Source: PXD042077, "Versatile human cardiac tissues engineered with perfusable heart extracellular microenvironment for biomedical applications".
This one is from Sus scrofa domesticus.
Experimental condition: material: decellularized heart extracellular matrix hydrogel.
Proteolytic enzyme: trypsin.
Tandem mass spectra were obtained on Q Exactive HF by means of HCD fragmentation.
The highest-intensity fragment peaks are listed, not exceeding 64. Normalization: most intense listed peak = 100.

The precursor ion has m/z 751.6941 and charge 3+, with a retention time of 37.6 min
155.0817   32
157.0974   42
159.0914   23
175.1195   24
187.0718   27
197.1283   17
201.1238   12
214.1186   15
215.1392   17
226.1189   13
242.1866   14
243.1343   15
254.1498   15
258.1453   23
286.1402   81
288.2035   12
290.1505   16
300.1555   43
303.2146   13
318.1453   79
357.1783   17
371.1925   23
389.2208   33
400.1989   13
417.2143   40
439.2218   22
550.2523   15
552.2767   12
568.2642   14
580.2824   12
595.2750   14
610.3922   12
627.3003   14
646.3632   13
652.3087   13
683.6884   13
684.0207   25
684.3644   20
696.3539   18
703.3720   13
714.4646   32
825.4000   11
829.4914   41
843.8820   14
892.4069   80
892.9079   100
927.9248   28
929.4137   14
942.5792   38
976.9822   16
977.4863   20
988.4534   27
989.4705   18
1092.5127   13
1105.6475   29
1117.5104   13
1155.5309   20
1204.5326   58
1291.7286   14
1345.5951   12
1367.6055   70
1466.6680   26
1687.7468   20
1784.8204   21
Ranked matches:
* VGEIAPGYVYSEYEKEYEK, confident
Molecular formula: C104H149N21O35
Explained intensity: 53%
Bonds covered: 15 of 18
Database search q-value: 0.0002
Observed mass: 2252.060 Da
Assigned peaks: 157.0974 b2; 226.1189 int(APG); 258.1453 a3; 286.1402 b3; 300.1555 int(GEI); 318.1453 int(PGY); 371.1925 int(GEIA); 417.2143 int(PGYV); 439.2218 y3; 550.2523 y4-H2O; 568.2642 y4; 696.3539 y5; 825.4000 y6; 843.8820 y13++; 892.4069 y14++; 892.9079 y14++ M+1; 927.9248 y15++; 988.4534 y7; 989.4705 b17++; 1117.5104 y8; 1204.5326 y9; 1367.6055 y10; 1466.6680 y11